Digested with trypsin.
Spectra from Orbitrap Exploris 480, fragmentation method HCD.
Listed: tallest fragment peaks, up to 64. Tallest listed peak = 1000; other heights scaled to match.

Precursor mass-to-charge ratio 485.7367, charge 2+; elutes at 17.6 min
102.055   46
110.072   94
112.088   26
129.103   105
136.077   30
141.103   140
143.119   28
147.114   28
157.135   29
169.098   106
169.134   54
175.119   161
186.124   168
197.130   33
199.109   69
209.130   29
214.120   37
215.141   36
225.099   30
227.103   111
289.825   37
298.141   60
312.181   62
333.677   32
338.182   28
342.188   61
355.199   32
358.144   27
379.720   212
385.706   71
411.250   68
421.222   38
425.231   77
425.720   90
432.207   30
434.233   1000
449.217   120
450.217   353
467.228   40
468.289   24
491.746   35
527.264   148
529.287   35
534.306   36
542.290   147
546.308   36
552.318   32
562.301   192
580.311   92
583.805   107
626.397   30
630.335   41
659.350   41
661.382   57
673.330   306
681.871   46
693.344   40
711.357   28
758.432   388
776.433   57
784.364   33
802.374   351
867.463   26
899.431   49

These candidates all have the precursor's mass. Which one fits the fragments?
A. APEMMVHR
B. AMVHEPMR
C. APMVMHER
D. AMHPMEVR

Pick A, APEMMVHR. Looking at matched b and y ions, we get 10 for A, 3 for B, 5 for C and 3 for D.

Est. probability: 99%
Interpreted peaks: 175.119 y1 +R, 312.181 y2 +H, 411.250 y3 +V, 542.290 y4 +M, 673.330 y5 +M, 802.374 y6 +E, 899.431 y7 +P, 450.217 y7^2+, 169.098 b2 +AP, 298.141 b3 +E, 784.364 y6-18, 141.103 a2, 358.144 int PEM, 102.055 imm. E, 110.072 imm. H, 112.088 imm. R-17